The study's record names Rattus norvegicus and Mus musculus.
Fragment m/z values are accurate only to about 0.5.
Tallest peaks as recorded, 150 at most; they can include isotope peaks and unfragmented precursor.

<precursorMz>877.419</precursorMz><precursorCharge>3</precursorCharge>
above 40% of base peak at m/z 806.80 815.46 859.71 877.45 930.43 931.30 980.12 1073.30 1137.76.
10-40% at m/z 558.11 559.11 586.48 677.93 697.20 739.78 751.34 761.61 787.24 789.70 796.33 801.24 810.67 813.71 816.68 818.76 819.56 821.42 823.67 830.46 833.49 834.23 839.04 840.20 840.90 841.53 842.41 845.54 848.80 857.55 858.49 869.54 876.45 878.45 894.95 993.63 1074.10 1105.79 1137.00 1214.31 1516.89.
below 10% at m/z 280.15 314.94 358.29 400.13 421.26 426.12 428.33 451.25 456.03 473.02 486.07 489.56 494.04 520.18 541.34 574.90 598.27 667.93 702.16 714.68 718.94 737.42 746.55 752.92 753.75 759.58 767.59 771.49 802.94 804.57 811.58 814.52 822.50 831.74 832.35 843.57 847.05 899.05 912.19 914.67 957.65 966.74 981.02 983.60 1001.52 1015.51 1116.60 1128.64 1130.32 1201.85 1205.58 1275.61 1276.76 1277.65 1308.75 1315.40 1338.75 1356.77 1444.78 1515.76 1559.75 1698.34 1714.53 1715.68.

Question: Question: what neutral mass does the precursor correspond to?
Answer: The neutral mass is 2629.235 Da, from (m/z − 1.00728) × 3.

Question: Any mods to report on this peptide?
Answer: Yes, it carries oxidation on M13.

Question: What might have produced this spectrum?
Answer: AASQQDAVTEGAM(+15.99)PAATGKDQPPSTGK
ID confidence: secure, 98%

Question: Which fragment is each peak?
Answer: y6 (586.48), y9 (957.65), y14++ (677.93), y15++ (751.34), y16++ (787.24), y17++ (815.46), y19++ (930.43), y20++ (980.12), y21++ (1015.51), y22++ (1073.30), y23++ (1137.00), y24+++ (801.24), b4 (358.29), b5 (486.07), b8 (771.49), b10 (1001.52), b15 (1444.78), b16 (1515.76), b25++ (1214.31)

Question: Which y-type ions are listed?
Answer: y6, y9, y14, y15, y16, y17, y19, y20, y21, y22, y23 and y24.

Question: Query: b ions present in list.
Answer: b4, b5, b8, b10, b15, b16 and b25.

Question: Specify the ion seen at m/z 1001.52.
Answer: The peak at m/z 1001.52 is the ion b10, which here means the first 10 residues (AASQQDAVTE), charge 1+.